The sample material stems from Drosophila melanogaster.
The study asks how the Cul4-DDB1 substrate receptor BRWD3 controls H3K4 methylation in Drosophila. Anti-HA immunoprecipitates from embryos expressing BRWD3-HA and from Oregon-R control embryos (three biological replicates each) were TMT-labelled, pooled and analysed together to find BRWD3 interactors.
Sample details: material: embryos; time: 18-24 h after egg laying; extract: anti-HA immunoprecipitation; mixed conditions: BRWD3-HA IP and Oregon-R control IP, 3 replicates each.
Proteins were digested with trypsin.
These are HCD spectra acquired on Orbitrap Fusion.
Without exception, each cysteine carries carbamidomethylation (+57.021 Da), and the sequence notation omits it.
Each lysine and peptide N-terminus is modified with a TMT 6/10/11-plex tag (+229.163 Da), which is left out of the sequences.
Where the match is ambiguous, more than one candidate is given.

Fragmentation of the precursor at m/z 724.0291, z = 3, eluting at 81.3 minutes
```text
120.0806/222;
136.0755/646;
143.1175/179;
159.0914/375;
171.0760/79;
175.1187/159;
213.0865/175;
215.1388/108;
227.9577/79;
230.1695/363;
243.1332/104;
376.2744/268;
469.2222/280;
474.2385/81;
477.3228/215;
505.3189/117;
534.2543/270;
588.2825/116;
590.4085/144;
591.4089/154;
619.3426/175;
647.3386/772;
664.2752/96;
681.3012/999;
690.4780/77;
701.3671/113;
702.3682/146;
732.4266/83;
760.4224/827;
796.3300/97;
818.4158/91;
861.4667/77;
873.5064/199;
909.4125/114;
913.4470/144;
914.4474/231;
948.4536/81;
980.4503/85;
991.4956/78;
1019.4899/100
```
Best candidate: CGSIILESTALDPDMYR (99%)
Mods: only the fixed ones | Monoisotopic mass: 2169.0649 Da | Mass error: +0.3 ppm | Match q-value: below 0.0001 | Taxon: Drosophila melanogaster | Stretches of unproven order: C1-S3, E7-T9, P13-D14, M15-Y16
Peak assignments: [(175.12, "y1"), (469.22, "y3"), (681.30, "y5"), (796.33, "y6"), (909.41, "y7"), (980.45, "y8"), (534.25, "b3"), (647.34, "b4"), (760.42, "b5"), (873.51, "b6"), (664.28, "y5-NH3"), (619.34, "a4"), (732.43, "a5"), (213.09, "int DP"), (215.14, "int LE-CO"), (243.13, "int LE"), (136.08, "imm(Y)"), (230.17, "whole tag")]